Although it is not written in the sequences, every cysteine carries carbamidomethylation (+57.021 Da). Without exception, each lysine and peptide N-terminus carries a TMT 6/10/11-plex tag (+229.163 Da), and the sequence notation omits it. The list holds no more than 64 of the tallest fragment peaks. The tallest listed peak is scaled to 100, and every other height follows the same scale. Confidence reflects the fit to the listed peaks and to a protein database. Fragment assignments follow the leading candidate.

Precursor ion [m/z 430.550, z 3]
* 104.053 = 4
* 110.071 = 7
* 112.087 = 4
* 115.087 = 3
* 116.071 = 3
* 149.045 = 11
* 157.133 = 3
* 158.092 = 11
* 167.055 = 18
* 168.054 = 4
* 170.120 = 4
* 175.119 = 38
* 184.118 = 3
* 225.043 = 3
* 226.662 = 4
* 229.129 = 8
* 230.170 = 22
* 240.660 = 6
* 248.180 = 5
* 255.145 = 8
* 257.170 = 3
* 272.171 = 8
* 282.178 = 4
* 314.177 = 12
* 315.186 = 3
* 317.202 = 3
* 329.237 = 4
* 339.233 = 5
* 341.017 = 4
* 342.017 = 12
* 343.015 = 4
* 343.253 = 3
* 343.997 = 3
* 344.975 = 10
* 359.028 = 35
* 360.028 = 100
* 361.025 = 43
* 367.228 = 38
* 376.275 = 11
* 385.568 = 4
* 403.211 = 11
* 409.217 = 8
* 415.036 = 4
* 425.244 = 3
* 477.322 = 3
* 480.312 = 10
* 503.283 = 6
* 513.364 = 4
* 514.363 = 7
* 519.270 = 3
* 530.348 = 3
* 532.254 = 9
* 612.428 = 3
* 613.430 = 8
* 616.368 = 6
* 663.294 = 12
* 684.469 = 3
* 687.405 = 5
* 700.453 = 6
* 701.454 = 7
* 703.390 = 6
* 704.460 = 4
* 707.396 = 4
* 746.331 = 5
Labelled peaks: 104.053 Imm-M | 110.071 Imm-H | 112.087 Imm-R-NH3 | 158.092 y1-NH3 | 175.119 y1 | 184.118 b1++ | 230.170 whole tag | 240.660 b2++ | 255.145 y2-NH3 | 272.171 y2 | 314.177 b3++ | 339.233 a1 | 367.228 b1 | 403.211 y3 | 409.217 precursor-CH4SO+++ | 480.312 b2 | 532.254 y4 | 663.294 y5 | 746.331 y6-CH4SO
Candidate peptides:
1. HIM[+15.9949]MEMPR, 99%
Mods: oxidation on M3
Calculated mass: 1288.6293 Da
Share of listed intensity explained: 36%
Cleavages seen: 7 of 7
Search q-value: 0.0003
Residues the ladder does not order: none

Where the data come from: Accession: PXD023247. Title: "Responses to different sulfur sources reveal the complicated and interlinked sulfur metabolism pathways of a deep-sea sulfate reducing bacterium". Derived from Oceanidesulfovibrio marinus. Sample details: run type: fraction series; strain: CS1; material: cells. Enzymatic digestion was performed using trypsin. The peptide ions were fragmented by HCD; the mass spectrometer was Q Exactive Plus.